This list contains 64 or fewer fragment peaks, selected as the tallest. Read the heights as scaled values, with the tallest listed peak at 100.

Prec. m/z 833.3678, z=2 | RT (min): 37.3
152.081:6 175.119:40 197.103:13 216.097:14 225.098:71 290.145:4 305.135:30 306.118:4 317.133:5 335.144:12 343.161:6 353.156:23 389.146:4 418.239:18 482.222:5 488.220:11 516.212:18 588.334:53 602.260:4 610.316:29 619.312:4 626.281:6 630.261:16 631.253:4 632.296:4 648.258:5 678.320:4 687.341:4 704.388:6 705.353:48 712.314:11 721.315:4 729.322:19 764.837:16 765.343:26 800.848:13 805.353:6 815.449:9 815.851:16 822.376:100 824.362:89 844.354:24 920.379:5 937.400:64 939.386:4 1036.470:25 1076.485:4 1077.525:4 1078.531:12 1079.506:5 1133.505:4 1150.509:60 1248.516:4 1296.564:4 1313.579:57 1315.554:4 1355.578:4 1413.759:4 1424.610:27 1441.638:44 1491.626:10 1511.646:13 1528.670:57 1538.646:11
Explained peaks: y1 +R 175.119; y2 +D 290.145; y3 +K 418.239; y5 +ME 678.320; y6 +S 765.343; y7 +G 822.376; y8 +D 937.400; y9 +V 1036.470; y10 +N 1150.509; y11 +Y 1313.579; y12 +Q 1441.638; y12++ 721.315; y13 +S 1528.670; y13++ 764.837; b2 +HS 225.098; b3 +Q 353.156; b4 +Y 516.212; b5 +N 630.261; b6 +V 729.322; b7 +D 844.354; b13 1491.626; y7-NH3 805.353; y8-NH3 920.379; y11-NH3 1296.564; y12-NH3 1424.610; y13-NH3 1511.646; b3-H2O 335.144; b6-NH3 712.314; a2 197.103; a4 488.220; prec-H2O++ 824.362; internal SQ 216.097
Best hit: HSQYNVDGSMEKDR
Reliability: confident, 99%
Modifications: none; Formula: C67H104N22O26S; Monoisotopic mass: 1664.7213 Da; Error: -0.1 ppm; Explained intensity: 74%; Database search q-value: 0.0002; Order taken from the database: M10-E11

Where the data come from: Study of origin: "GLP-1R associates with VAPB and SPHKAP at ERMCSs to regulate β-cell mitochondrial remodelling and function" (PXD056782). The sample material stems from Rattus norvegicus. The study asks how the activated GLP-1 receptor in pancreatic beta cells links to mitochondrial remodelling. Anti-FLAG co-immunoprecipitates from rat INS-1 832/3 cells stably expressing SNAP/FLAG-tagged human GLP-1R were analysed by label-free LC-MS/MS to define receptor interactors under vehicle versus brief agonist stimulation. Sample conditions: material: beta cell line (insulinoma cells); extract: anti-FLAG co-immunoprecipitate, on-bead tryptic digest. The digest was prepared with trypsin. MS2 spectra: HCD, acquired on Q Exactive.